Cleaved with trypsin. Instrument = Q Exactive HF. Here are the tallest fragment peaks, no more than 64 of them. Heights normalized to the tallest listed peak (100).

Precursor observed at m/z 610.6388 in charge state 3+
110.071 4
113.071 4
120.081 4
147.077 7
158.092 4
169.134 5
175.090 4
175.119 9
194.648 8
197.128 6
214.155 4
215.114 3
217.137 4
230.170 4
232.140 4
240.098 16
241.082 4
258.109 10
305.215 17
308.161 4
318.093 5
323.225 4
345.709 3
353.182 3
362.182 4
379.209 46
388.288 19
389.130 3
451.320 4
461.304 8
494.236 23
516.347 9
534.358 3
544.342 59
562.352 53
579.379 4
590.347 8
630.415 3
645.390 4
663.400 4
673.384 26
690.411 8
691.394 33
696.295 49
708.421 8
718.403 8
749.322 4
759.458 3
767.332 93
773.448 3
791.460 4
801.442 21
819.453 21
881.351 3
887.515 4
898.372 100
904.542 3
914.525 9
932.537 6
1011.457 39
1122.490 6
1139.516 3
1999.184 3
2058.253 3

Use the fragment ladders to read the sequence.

The precursor ion at m/z 610.6388 carries charge 3+, so its neutral mass is 1828.895 Da.

The y ladder begins at 19.018 (water plus a proton) and is read from the C-terminus:
y1 175.119: +156.101 = R
y2 232.140: +57.021 = G
y3 379.209: +147.069 = F
y4 494.236: +115.027 = D
y6 696.295: +202.059 = a gap that may be A + M, or D + S (this step gives no order)
y7 767.332: +71.037 = A
y8 898.372: +131.040 = M
y9 1011.457: +113.085 = L/I
y10 1139.516: +128.059 = Q
Taking the last y ion from MH+ leaves 690.39 = a gap, left open

b series from the N-terminal end, starting value H+ (1.007):
b2 562.352: +561.345 = a gap that may be E + K(+304.21) (this step gives no order)
b3 691.394: +129.042 = E
b4 819.453: +128.059 = Q
b5 932.537: +113.084 = L/I

These steps get as far as [561.345]EQLMA[202.059]DFGR, leaving the gaps open. I and L are not distinguished.

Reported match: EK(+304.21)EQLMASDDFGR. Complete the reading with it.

561.345 Da is EK(+304.21), whose residues add up to 561.345.
202.059 Da is SD, whose residues add up to 202.059.
Whole peptide: calculated 1828.895 Da, measured 1828.895.

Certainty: very strong
Identified fragments:
* 120.08 = imm. F
* 158.09 = y1-NH3
* 175.12 = y1
* 215.11 = y2-NH3
* 232.14 = y2
* 240.10 = int EQ-H2O
* 258.11 = int EQ
* 305.22 = intact tag
* 318.09 = int SDD
* 362.18 = y3-NH3
* 379.21 = y3
* 389.13 = int ASDD
* 494.24 = y4
* 534.36 = a2
* 544.34 = b2-H2O
* 562.35 = b2
* 663.40 = a3
* 673.38 = b3-H2O
* 690.41 = int K(+304.21)EQ
* 691.39 = b3
* 696.30 = y6
* 749.32 = y7-H2O
* 767.33 = y7
* 791.46 = a4
* 801.44 = b4-H2O
* 819.45 = b4
* 881.35 = y8-NH3
* 898.37 = y8
* 904.54 = a5
* 914.53 = b5-H2O
* 932.54 = b5
* 1011.46 = y9
* 1122.49 = y10-NH3
* 1139.52 = y10